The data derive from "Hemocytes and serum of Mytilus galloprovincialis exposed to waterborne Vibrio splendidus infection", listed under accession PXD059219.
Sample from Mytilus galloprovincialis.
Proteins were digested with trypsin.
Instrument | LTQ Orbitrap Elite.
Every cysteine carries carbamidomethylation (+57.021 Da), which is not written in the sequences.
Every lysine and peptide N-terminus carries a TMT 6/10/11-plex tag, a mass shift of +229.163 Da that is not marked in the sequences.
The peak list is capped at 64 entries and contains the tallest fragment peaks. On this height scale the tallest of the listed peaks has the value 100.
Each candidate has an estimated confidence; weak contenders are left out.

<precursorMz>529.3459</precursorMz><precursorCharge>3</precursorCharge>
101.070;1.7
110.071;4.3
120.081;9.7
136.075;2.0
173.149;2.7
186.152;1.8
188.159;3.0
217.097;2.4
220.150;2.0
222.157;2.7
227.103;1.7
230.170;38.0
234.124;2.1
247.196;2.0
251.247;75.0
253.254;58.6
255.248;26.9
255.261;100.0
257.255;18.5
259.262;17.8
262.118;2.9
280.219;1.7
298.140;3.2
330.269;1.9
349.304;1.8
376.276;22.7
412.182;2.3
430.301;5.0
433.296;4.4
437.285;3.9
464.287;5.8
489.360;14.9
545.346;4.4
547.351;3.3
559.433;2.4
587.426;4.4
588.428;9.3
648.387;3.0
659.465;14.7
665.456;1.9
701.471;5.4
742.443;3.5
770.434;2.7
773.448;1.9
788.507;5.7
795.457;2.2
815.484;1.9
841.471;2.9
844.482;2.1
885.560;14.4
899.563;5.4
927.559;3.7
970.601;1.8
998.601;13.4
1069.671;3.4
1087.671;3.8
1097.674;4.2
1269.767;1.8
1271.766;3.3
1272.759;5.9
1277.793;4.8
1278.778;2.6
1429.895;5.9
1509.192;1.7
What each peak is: 230.170 = whole tag, 376.276 = y1, 489.360 = y2, 659.465 = y4, 885.560 = y6, 998.601 = b5, 588.428 = y3, 464.287 = b4^2, 788.507 = y5, 701.471 = b2, 587.426 = b1, 1097.674 = b6, 927.559 = b4, 1069.671 = a6, 298.140 = int. PEA, 559.433 = a1, 412.182 = int. NPEA
Candidate: KNPEAVIK
ID confidence: 99%
Modified residues: only the fixed ones | Chemical formula: C64[13C]12H131N14[15N]3O18 | Calculated mass: 1585.0172 Da | Precursor mass error: -0.8 ppm | Explained intensity: 28% | Source protein: non-specific serine/threonine protein kinase (MGAL_10B094102, A0A8B6HFZ0) | Protein positions: 66-73 | Neutral mass: 1585.016 Da | Stretches of unproven order: none